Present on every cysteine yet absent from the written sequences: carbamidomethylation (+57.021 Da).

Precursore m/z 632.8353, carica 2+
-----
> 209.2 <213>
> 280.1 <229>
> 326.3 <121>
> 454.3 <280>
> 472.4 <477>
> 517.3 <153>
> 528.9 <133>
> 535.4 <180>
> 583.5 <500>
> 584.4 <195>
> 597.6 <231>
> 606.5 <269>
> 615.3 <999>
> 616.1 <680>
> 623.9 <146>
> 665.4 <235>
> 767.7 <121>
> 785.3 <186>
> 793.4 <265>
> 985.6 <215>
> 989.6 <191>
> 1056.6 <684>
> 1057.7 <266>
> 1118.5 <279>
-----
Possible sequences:
1. AHAAENAKPVEK | 99%
Formula: C54H89N17O18
Calculated mass: 1263.6571 Da
Mass error: -0.9 ppm
Bond coverage: 8 of 11
Neutral mass: 1263.656 Da
Residues whose order the peaks leave open: A4-E5, N6-A7, P9-V10
Peak labels: 472.4 [y4], 785.3 [y7 +NAK], 985.6 [y9 +AE], 1056.6 [y10 +A], 528.9 [y10^2], 597.6 [y11^2 +H], 209.2 [b2 +AH], 280.1 [b3 +A], 665.4 [b7], 793.4 [b8 +K], 989.6 [b10 +PV], 1118.5 [b11 +E], 454.3 [y4-18], 623.9 [precursor-18^2], 1057.7 [y10+i]

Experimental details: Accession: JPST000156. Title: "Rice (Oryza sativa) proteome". Material from Oryza sativa was analysed. Recorded for this sample: material: undifferentiated cultured cells; extract: tryptic digest. Protein digestion was performed with trypsin. The instrument was LTQ Orbitrap. Fragment m/z values are accurate only to about 0.5.